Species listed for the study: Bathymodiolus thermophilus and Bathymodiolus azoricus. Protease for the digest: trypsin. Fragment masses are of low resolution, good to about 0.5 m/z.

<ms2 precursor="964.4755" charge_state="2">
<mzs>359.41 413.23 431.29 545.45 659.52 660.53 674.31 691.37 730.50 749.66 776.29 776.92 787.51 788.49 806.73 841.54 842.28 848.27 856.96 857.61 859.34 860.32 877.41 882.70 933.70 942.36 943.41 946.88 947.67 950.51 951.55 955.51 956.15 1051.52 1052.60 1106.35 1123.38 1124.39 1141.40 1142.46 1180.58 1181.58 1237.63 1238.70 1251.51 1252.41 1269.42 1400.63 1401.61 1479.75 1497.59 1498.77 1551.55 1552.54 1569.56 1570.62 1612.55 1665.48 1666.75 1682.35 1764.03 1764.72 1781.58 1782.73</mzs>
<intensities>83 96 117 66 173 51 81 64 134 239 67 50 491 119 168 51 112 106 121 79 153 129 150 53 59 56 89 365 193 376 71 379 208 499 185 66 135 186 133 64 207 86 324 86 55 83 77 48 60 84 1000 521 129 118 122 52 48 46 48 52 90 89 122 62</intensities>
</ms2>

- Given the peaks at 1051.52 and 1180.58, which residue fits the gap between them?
  They sit 129.06 apart, and that matches glutamate (E) (residue mass 129.04).

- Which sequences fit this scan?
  {"TNTNPYGETYGANSVLVK": 0.99}

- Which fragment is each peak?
  359.41 = y3, 413.23 = b4-H2O, 431.29 = b4, 545.45 = y5, 659.52 = y6, 660.53 = y6 M+1, 674.31 = b6-NH3, 691.37 = b6, 730.50 = y7, 749.66 = y14^2+, 787.51 = y8, 788.49 = y8 M+1, 806.73 = y15^2+, 856.96 = y16^2+, 859.34 = b8-H2O, 877.41 = b8, 950.51 = y9, 951.55 = y9 M+1, 955.51 = parent-H2O^2+, 1051.52 = y10, 1052.60 = y10 M+1, 1123.38 = b10-H2O, 1124.39 = b10-NH3, 1141.40 = b10, 1142.46 = b10 M+1, 1180.58 = y11, 1181.58 = y11 M+1, 1237.63 = y12, 1238.70 = y12 M+1, 1251.51 = b12-H2O, 1252.41 = b12-NH3, 1269.42 = b12, 1400.63 = y13, 1479.75 = y14-H2O, 1497.59 = y14, 1498.77 = y14 M+1, 1551.55 = b15-H2O, 1552.54 = b15-H2O M+1, 1569.56 = b15, 1570.62 = b15 M+1, 1764.72 = b17-NH3, 1781.58 = b17, 1782.73 = b17 M+1

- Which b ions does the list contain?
  b4, b6, b8, b10, b12, b15 and b17.

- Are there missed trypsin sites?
  Missed cleavages: none.

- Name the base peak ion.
  m/z 1497.59 corresponds to y14, i.e. the last 14 residues (PYGETYGANSVLVK), charge 1+.

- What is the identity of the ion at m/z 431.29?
  m/z 431.29 is labelled b4, which refers to the first 4 residues (TNTN), charge 1+.